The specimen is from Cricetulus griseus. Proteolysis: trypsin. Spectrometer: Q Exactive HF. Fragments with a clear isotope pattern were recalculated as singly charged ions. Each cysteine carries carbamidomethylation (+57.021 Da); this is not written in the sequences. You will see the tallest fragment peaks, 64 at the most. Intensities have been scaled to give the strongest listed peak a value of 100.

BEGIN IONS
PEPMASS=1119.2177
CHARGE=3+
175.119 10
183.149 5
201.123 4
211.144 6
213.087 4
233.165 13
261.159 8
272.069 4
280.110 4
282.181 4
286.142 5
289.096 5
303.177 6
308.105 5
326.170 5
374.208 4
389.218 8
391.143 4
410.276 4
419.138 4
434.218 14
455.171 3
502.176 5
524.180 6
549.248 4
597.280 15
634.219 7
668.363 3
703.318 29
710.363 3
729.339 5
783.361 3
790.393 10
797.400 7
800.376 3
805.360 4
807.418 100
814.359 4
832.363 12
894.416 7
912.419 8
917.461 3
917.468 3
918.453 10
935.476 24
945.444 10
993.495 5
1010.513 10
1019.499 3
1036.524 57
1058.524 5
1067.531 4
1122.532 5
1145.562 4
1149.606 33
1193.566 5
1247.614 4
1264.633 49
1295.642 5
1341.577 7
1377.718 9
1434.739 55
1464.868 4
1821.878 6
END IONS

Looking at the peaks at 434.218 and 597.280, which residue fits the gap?
Measured gap 163.062 versus residue mass 163.063: a match to tyrosine (Y).

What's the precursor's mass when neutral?
Computed: 3354.631 Da. Method: (m/z − 1.00728) × 3.

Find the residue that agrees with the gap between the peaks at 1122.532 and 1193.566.
A difference of 71.034 is observed; it matches alanine (A), residue mass 71.037.

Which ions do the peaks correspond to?
m/z 175.119: y1
m/z 183.149: internal-PL-CO
m/z 211.144: internal-PL
m/z 213.087: internal-DP
m/z 233.165: a2
m/z 261.159: b2
m/z 280.110: internal-CF-CO
m/z 282.181: internal-PLA
m/z 286.142: internal-GID
m/z 289.096: internal-QC
m/z 303.177: y2
m/z 308.105: internal-CF
m/z 326.170: internal-DPL
m/z 374.208: internal-PLY
m/z 389.218: b3
m/z 410.276: internal-PLAK
m/z 434.218: y3
m/z 502.176: internal-EEEN
m/z 524.180: internal-CFTD
m/z 549.248: b4
m/z 597.280: y4
m/z 668.363: internal-PLAKEE
m/z 710.363: y5
m/z 790.393: y6-NH3
m/z 807.418: y6
m/z 918.453: y7-NH3
m/z 935.476: y7
m/z 1019.499: y8-NH3
m/z 1036.524: y8
m/z 1122.532: b9
m/z 1149.606: y9
m/z 1193.566: b10
m/z 1247.614: y10-NH3
m/z 1264.633: y10
m/z 1377.718: y11
m/z 1434.739: y12

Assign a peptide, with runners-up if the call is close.
1. FLQCFTDPLAKEEENVGIDITQPLYMQR 0.99